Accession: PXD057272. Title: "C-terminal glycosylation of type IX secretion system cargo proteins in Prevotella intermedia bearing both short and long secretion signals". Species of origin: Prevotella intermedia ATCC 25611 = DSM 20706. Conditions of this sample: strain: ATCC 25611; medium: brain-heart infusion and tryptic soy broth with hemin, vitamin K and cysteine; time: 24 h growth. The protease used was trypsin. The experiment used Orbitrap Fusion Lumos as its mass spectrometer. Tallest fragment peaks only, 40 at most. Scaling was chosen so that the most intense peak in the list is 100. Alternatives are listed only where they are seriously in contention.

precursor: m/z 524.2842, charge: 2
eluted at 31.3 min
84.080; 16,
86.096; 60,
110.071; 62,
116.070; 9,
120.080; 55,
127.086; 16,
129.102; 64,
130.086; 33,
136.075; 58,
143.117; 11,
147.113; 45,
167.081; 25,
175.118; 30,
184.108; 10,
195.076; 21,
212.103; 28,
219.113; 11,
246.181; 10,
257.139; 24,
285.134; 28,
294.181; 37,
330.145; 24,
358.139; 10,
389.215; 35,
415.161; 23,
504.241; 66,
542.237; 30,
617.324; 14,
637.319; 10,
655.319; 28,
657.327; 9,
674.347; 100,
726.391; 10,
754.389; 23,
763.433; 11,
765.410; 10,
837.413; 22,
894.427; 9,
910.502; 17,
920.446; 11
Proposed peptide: HFQELVFK (99%)
Mods: none
Elemental formula: C51H74N12O12
Theoretical neutral mass: 1046.5549 Da
Explained intensity: 49%
Backbone bonds with an ion: 6 of 7
Interpreted peaks:
147.113 → y(1)
294.181 → y(2)
763.433 → y(6)
910.502 → y(7)
285.134 → b(2)
542.237 → b(4)
655.319 → b(5)
754.389 → b(6)
129.102 → y(1)-H2O
130.086 → y(1)-NH3
257.139 → a(2)
726.391 → a(6)
84.080 → imm K-NH3
86.096 → imm L/I
110.071 → imm H
120.080 → imm F